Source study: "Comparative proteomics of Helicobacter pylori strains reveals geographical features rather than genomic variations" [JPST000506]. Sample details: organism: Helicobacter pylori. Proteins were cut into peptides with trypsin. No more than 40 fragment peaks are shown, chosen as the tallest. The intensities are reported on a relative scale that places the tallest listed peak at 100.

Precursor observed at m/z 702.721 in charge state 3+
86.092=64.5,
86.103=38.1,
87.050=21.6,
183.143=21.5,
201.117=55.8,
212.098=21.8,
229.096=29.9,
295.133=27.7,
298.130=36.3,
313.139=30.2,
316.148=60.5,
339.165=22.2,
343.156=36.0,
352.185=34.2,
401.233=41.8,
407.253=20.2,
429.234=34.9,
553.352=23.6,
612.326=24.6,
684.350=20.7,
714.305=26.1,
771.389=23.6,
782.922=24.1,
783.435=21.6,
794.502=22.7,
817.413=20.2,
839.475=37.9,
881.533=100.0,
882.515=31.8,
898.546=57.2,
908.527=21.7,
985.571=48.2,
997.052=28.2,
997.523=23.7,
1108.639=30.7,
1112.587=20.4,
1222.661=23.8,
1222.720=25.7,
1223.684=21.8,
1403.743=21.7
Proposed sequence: ISDILNDINNISLQLH[+57.0215]VK
Confidence: 0.70
Fragment matches:
553.352 → y4
794.502 → y6
881.533 → y7
1108.639 → y9
782.922 → y13^2+
839.475 → y14^2+
997.052 → y17^2+
316.148 → b3
429.234 → b4
771.389 → b7